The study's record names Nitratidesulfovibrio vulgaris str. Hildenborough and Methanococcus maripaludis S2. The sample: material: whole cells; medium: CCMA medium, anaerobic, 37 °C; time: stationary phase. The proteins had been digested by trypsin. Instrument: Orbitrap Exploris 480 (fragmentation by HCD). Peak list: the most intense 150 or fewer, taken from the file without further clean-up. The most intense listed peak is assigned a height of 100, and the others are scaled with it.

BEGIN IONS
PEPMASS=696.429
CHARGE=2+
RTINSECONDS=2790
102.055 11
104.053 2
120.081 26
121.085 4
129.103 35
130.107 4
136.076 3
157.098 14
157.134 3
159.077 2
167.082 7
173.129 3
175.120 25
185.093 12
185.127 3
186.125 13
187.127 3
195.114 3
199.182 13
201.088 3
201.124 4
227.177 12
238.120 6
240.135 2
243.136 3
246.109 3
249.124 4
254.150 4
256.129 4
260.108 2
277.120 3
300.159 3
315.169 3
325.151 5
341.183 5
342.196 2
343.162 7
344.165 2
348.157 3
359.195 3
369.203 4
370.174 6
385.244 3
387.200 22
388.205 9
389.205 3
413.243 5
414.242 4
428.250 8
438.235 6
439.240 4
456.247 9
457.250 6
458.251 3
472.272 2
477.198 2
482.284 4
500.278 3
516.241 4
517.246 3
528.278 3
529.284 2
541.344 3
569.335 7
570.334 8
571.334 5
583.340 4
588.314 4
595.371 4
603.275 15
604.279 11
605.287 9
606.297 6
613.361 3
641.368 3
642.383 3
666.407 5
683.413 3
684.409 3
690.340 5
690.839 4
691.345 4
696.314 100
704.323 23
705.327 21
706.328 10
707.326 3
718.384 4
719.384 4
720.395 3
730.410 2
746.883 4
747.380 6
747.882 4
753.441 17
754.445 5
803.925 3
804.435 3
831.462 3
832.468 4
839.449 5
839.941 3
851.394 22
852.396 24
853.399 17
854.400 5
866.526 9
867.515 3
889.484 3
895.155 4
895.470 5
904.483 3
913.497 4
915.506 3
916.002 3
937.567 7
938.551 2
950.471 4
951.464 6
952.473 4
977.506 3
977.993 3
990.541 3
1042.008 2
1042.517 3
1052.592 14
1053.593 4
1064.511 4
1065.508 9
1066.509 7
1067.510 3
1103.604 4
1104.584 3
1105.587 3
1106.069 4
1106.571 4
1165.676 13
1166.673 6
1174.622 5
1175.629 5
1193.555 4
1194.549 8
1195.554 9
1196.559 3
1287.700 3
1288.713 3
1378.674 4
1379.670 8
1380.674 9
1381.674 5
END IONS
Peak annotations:
y1 175.120
y3 369.203
y4 482.284
y5 595.371
y6 666.407
y7 753.441
y8 866.526
y9 937.567
y10 1052.592
y11 1165.676
y11^2 583.340
b2 227.177
a2 199.182
y7 iso1 754.445
y10 iso1 1053.593
y11 iso1 1166.673
Top hit: ILLDALSALLHGR (confidence 99%)
Formula: C63H110N18O17
Calculated mass: 1390.8296 Da
Share of listed intensity explained: 15%
Cleavages seen: 10 of 12
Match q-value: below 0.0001
Protein: TPR domain protein (DVU_0756, Q72E23)
Location: 106-118
Observed mass: 1390.843 Da
Likely co-fragmented peptide: PSASLIKEFEAIIGKENVFTSEPDR/4 at m/z 695.12, with b2 185.093, b3 256.129, b4 343.162, y3 387.200, b5 456.247, y4 516.241, b6 569.335, y5 603.275, y6 704.323, y7 851.394, y9 1064.511, y10 1193.555, y12 1378.674